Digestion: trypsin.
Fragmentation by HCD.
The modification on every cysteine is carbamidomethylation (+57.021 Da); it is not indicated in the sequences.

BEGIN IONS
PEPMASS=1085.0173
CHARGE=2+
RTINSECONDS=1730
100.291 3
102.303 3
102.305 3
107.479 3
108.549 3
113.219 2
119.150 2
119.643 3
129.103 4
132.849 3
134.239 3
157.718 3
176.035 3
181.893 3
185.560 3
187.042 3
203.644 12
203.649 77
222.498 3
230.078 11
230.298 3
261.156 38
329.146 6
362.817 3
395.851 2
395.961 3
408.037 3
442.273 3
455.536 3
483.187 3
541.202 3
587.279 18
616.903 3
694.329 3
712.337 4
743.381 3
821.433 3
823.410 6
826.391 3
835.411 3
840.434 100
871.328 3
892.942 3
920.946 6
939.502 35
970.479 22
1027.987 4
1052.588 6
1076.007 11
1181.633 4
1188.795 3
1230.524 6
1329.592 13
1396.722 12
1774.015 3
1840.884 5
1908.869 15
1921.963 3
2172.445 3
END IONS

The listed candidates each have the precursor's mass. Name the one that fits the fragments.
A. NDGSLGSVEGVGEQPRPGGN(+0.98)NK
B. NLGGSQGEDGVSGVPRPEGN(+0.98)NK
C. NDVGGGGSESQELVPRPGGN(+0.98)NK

C

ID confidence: 0.99
Ions assigned: y2 (261.156); y6 (587.279); y7 (743.381); y8 (840.434); y9 (939.502); y10 (1052.588); y11 (1181.633); y13 (1396.722); y16++ (835.411); y19 (1840.884); y19++ (920.946); y20++ (970.479); y21++ (1027.987); b2 (230.078); b3 (329.146); b13 (1230.524); b14 (1329.592); b20 (1908.869); y1-H2O (129.103); y8-NH3 (823.410); b6-NH3 (483.187); parent-H2O++ (1076.007)